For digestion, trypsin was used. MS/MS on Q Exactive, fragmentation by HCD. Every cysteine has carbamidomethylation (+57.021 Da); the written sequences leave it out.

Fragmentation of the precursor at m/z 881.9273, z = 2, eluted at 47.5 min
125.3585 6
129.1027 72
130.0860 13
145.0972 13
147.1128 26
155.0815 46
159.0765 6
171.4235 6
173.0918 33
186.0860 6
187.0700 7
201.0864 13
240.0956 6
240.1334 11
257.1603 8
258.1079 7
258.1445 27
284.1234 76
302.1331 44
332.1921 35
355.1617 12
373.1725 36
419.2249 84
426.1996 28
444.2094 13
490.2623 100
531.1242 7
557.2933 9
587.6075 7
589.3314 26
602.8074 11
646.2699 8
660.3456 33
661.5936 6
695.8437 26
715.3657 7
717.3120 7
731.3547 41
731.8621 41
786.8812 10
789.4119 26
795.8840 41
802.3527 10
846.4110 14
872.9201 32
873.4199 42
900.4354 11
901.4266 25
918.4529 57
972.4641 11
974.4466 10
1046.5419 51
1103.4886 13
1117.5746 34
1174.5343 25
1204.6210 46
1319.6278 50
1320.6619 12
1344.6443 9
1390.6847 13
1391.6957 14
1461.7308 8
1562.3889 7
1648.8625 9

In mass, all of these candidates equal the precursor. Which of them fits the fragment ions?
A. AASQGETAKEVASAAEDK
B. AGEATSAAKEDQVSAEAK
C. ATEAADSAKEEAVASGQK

Candidate C, ATEAADSAKEEAVASGQK. Number of matched b and y ions: 2 for A, 3 for B and 28 for C.

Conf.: almost certain, 99%
Identified fragments: y1 (147.1128), y3 (332.1921), y4 (419.2249), y5 (490.2623), y6 (589.3314), y8 (789.4119), y9 (918.4529), y10 (1046.5419), y11 (1117.5746), y12 (1204.6210), y12++ (602.8074), y13 (1319.6278), y14 (1390.6847), y14++ (695.8437), y15 (1461.7308), y15++ (731.3547), y16++ (795.8840), y17++ (846.4110), b2 (173.0918), b3 (302.1331), b4 (373.1725), b5 (444.2094), b7 (646.2699), b8 (717.3120), b10 (974.4466), b11 (1103.4886), b12 (1174.5343), b14 (1344.6443), y1-H2O (129.1027), y1-NH3 (130.0860), y2-H2O (257.1603), y2-NH3 (258.1445), y9-H2O (900.4354), y9-NH3 (901.4266), y16-H2O++ (786.8812), b2-H2O (155.0815), b3-H2O (284.1234), b4-H2O (355.1617), b5-H2O (426.1996), a2 (145.0972), prec-H2O++ (872.9201), prec-NH3++ (873.4199), int. SA (159.0765), int. GQ (186.0860), int. AD (187.0700), int. EA (201.0864), int. AAD (258.1079), y15++ isotope (731.8621), y14 isotope (1391.6957)